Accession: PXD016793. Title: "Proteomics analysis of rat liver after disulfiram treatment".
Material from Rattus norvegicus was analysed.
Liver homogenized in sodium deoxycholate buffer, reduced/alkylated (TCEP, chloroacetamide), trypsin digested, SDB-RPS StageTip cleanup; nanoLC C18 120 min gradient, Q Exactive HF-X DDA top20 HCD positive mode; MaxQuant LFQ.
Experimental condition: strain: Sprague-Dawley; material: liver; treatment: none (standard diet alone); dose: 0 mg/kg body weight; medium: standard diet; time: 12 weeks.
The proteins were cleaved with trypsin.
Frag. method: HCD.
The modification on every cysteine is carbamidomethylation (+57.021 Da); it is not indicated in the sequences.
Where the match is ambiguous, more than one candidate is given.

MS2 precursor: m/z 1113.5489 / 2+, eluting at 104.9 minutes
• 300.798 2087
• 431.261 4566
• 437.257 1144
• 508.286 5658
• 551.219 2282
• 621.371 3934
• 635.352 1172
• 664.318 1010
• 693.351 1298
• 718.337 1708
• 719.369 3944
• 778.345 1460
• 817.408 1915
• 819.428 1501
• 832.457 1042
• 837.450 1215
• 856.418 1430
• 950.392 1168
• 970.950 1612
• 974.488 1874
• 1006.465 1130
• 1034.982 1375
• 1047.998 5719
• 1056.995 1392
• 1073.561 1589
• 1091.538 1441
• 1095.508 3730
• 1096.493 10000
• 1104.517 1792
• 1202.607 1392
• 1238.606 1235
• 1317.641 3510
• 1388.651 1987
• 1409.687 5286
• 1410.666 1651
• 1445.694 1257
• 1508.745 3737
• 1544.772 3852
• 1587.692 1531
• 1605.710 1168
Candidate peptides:
  MKTEEVVGNFMQIGSQATQK | 0.90
PTMs: none | Calculated mass: 2225.0820 Da | Mass error: +0.5 ppm | Cleavages seen: 6 of 19 | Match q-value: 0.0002 | From protein: Kynurenine formamidase (Afmid, M0RC77) | Taxon: Rattus norvegicus | Residues whose order the peaks leave open: M1-V6, G8-N9, M11-Q12, G14-K20
Marked peaks: {"y7": 719.369, "y8": 832.457, "y10": 1091.538, "y11": 1238.606, "y13": 1409.687, "y14": 1508.745, "b6": 718.337, "b7": 817.408, "y10-H2O": 1073.561, "b8-H2O": 856.418, "precursor-H2O^2+": 1104.517}